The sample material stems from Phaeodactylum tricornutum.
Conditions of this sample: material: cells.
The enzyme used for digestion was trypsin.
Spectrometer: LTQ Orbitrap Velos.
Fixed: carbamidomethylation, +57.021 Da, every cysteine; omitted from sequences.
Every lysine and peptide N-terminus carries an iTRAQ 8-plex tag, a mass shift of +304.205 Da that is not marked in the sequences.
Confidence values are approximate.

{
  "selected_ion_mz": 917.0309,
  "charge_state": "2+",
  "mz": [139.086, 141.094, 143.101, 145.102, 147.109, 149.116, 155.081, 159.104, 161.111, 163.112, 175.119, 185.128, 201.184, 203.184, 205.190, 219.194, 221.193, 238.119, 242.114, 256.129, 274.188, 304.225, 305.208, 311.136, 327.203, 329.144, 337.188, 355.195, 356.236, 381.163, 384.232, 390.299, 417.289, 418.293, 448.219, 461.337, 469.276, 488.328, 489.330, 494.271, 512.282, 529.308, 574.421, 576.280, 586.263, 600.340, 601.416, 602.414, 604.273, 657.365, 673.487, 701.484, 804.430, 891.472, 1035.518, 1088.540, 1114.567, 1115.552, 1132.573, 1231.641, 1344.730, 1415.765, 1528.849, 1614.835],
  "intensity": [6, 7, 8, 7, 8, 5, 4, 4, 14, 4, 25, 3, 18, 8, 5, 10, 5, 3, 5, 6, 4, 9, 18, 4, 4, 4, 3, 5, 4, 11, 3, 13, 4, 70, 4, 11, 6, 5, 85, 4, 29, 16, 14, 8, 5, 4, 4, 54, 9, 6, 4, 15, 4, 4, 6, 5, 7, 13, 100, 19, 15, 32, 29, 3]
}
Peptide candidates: {"LALVPGSSFGAPGTVR": "99%"}
Calculated monoisotopic mass: 1832.0463 Da
Cleavages seen: 12 of 15
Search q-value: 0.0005
Organism: Phaeodactylum tricornutum
Neutral mass: 1832.047 Da
Residues whose order the peaks leave open: G6-S7, P12-T14
Peak annotations: {"175.12": "y1", "274.19": "y2", "529.31": "y5", "600.34": "y6", "657.37": "y7", "804.43": "y8", "891.47": "y9", "1035.52": "y11", "1132.57": "y12", "1231.64": "y13", "1344.73": "y14", "1415.77": "y15", "418.29": "b1", "489.33": "b2", "602.41": "b3", "701.48": "b4", "512.28": "y5-NH3", "1114.57": "y12-H2O", "1115.55": "y12-NH3", "390.30": "a1", "461.34": "a2", "574.42": "a3", "673.49": "a4", "155.08": "internal PG", "185.13": "internal AL", "238.12": "internal PGT-H2O", "242.11": "internal PGS", "256.13": "internal PGT", "329.14": "internal PGSS", "355.20": "internal PGTV"}